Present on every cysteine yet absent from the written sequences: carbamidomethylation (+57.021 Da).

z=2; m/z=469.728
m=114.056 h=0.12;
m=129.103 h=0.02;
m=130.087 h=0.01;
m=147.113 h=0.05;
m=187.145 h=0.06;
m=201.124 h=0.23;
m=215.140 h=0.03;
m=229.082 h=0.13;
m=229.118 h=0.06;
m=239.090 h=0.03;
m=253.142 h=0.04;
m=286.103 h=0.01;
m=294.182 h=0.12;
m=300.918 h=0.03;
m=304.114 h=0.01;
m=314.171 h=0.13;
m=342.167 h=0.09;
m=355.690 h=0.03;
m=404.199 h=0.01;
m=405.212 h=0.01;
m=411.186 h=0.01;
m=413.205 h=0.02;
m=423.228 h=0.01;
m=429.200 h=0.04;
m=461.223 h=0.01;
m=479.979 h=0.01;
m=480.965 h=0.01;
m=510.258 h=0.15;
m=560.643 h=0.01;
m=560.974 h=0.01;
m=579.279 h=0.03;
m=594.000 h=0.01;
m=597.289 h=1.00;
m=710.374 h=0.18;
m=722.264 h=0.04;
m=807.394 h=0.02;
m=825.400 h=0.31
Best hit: (ac)-ADISSEFK
ID confidence: confident, 99%
Alternatives: none
Matched intensity: 90%
Backbone bonds with an ion: 7 of 7
Organism: Homo sapiens
Residues whose order the peaks leave open: none
Peak assignments:
597.289  y5+
825.400  y7+
201.124  int. IS
710.374  y6+
510.258  y4+
229.082  b2+
314.171  a3+
114.056  b1+
294.182  y2+
342.167  b3+
229.118  int. DI
147.113  y1+
429.200  b4+
579.279  y5-H2O+
355.690  y6++
413.205  y7++
807.394  y7-H2O+
129.103  y1-H2O+
304.114  int. SSE
404.199  y7-H2O++
130.087  y1-NH3+
423.228  y3+
286.103  int. SSE-H2O
411.186  b4-H2O+
405.212  y3-H2O+

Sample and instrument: Sample species: Homo sapiens. Fragmentation technique: HCD.